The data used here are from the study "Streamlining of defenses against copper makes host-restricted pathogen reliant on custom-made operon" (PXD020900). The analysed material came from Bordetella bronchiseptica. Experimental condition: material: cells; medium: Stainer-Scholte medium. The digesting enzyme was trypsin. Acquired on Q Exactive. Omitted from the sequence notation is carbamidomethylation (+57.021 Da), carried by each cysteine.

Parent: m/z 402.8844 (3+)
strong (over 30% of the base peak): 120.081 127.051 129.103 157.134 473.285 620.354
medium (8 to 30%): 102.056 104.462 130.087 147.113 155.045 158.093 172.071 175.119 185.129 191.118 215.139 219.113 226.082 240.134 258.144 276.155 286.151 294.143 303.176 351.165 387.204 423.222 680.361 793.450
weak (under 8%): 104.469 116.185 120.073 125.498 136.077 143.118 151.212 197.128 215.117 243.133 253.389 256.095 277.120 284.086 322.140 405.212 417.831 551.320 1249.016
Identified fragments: imm. E = 102.056 | imm. F = 120.081 | y1-H2O = 129.103 | y1-NH3 = 130.087 | y1 = 147.113 | b2-NH3 = 155.045 | b2 = 172.071 | y2-H2O = 258.144 | y2 = 276.155 | b3-NH3 = 284.086 | y3-H2O = 405.212 | y3 = 423.222 | y4 = 551.320 | y5 = 680.361 | y6 = 793.450
Match: GNELLEKFEK
Posterior probability: 99%
Mods: none | Elemental formula: C54H87N13O18 | Calculated mass: 1205.6292 Da | Error: +1.8 ppm | Share of listed intensity explained: 43% | From protein: sn-glycerol-3-phosphate-binding periplasmic protein UgpB (L490_2727, A0ABR4RK66) | Position in protein: 425-434 | Protein's organism: Bordetella bronchiseptica | Observed mass: 1205.631 Da | Order taken from the database: G1-N2, E3-L4